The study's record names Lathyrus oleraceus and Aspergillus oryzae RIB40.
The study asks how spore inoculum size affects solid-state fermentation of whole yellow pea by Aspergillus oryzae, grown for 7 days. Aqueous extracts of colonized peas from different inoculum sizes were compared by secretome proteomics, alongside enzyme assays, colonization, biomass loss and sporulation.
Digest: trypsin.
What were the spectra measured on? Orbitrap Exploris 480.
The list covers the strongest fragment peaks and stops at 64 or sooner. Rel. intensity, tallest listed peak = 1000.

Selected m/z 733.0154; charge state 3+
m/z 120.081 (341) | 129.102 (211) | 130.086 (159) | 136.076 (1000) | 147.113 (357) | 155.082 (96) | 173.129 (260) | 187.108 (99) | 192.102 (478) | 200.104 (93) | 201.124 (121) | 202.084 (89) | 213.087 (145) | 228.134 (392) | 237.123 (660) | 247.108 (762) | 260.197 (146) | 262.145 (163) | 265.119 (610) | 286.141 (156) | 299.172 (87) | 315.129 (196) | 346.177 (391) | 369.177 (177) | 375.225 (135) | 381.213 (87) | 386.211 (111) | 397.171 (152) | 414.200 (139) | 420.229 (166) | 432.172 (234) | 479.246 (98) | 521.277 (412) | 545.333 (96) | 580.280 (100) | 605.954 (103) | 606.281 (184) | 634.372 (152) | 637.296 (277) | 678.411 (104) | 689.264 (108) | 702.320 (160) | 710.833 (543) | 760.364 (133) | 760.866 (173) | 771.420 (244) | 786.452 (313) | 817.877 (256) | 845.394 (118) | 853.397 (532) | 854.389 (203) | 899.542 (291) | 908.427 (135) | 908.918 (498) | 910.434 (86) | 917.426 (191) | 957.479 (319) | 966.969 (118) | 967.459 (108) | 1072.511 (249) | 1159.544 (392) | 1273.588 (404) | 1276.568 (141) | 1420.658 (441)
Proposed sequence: YTVQADVFNSDGEHITC[+57.0215]LK - 99%
Molecular formula: C95H145N25O33S
Organism: Aspergillus oryzae
Neutral mass: 2196.024 Da
Order not shown by the fragments: Y1-T2, G12-E13, H14-I15
Peak annotations: 147.113 is y1, 260.197 is y2, 420.229 is y3, 521.277 is y4, 771.420 is y6, 386.211 is y6++, 957.479 is y8, 479.246 is y8++, 1072.511 is y9, 1159.544 is y10, 580.280 is y10++, 1273.588 is y11, 637.296 is y11++, 1420.658 is y12, 710.833 is y12++, 760.364 is y13++, 817.877 is y14++, 853.397 is y15++, 917.426 is y16++, 966.969 is y17++, 265.119 is b2, 129.102 is y1-H2O, 130.086 is y1-NH3, 702.320 is y12-NH3++, 908.427 is y16-H2O++, 908.918 is y16-NH3++, 247.108 is b2-H2O, 346.177 is b3-H2O, 237.123 is a2, 173.129 is int. TV-CO, 200.104 is int. QA, 201.124 is int. TV, 202.084 is int. NS, 228.134 is int. VQ, 286.141 is int. ADV, 299.172 is int. VQA, 315.129 is int. QAD, 414.200 is int. VQAD, 120.081 is imm F, 136.076 is imm Y, 760.866 is y13++ 13C